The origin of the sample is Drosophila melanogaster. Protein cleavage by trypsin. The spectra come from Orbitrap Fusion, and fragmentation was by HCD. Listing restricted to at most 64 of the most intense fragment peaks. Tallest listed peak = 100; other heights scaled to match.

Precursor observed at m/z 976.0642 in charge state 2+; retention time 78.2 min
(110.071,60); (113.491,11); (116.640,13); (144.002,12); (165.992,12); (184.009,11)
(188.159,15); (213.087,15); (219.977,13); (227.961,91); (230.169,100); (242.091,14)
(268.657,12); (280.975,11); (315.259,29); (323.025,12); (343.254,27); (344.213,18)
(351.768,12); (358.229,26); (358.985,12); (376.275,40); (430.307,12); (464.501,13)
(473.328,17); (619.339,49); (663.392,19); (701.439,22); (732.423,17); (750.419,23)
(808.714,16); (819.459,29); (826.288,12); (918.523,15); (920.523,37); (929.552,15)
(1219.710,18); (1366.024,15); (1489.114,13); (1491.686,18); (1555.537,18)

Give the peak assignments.
230.169 -> whole tag, 619.339 -> b3, 376.275 -> y1, 920.523 -> y7, 819.459 -> b5, 358.229 -> b1, 750.419 -> y5, 663.392 -> y4, 1219.710 -> y10, 732.423 -> b4, 918.523 -> b6

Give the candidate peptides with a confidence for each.
[+229.1629]-QFNISVIGLSGTEK[+229.1629]
Certainty: very strong, 99%

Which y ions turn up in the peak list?
y1, y4, y5, y7 and y10.

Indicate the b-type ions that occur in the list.
b1, b3, b4, b5 and b6.

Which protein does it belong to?
Rho GTPase-activating protein 190 (RhoGAPp190, Q9VX32), residues 3 to 16.

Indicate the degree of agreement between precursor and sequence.
The theoretical m/z is 976.0669, which gives an error of -2.7 ppm.